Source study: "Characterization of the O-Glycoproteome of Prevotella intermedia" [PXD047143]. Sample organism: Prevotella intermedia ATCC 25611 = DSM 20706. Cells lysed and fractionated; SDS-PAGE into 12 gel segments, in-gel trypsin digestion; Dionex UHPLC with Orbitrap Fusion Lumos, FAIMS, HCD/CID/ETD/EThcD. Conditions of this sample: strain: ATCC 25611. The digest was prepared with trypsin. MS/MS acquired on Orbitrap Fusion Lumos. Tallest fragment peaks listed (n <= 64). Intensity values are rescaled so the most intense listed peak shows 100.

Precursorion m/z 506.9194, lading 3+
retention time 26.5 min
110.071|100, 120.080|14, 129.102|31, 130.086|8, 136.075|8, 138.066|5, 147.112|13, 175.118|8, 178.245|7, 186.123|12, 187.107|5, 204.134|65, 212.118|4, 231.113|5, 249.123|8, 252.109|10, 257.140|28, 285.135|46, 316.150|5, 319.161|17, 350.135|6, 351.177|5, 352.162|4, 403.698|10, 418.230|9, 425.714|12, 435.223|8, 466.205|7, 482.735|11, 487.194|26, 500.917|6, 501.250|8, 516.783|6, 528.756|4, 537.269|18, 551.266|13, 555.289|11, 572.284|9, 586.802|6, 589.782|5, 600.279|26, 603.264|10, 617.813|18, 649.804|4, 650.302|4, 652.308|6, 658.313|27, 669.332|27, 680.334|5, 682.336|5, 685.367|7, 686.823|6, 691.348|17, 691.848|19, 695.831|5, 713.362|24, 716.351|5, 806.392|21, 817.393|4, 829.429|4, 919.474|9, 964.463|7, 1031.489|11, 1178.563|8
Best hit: HFSDILHNHVDGK (almost certain, 99%)
Precursor error: -0.8 ppm; Taxon: Prevotella intermedia; Neutral mass: 1517.736 Da; Order not fixed by the main ion series: S3-D4
Peak identities:
110.071|100 immonium H, 120.080|14 immonium F, 129.102|31 y1-H2O, 130.086|8 y1-NH3, 136.075|8 none, 138.066|5 none, 147.112|13 y1, 175.118|8 none, 178.245|7 none, 186.123|12 y2-H2O, 187.107|5 y2-NH3, 204.134|65 y2, 212.118|4 none, 231.113|5 none, 249.123|8 none, 252.109|10 int(HN), 257.140|28 a2, 285.135|46 b2, 316.150|5 int(SDI), 319.161|17 y3, 350.135|6 int(FSD), 351.177|5 int(NHV), 352.162|4 int(HVD), 403.698|10 y7²⁺, 418.230|9 y4, 425.714|12 b7²⁺, 435.223|8 none, 466.205|7 int(NHVD), 482.735|11 b8²⁺, 487.194|26 b4, 500.917|6 parent-H2O³⁺, 501.250|8 parent-NH3³⁺, 516.783|6 y9²⁺, 528.756|4 none, 537.269|18 none, 551.266|13 b9²⁺, 555.289|11 y5, 572.284|9 a5, 586.802|6 none, 589.782|5 none, 600.279|26 b5, 603.264|10 none, 617.813|18 y11²⁺, 649.804|4 b11-NH3²⁺, 650.302|4 b11-NH3²⁺+i, 652.308|6 y6-NH3, 658.313|27 b11²⁺, 669.332|27 y6, 680.334|5 none, 682.336|5 y12-H2O²⁺, 685.367|7 a6, 686.823|6 b12²⁺, 691.348|17 y12²⁺, 691.848|19 y12²⁺+i, 695.831|5 none, 713.362|24 b6, 716.351|5 none, 806.392|21 y7, 817.393|4 none, 829.429|4 none, 919.474|9 y8, 964.463|7 b8, 1031.489|11 none, 1178.563|8 none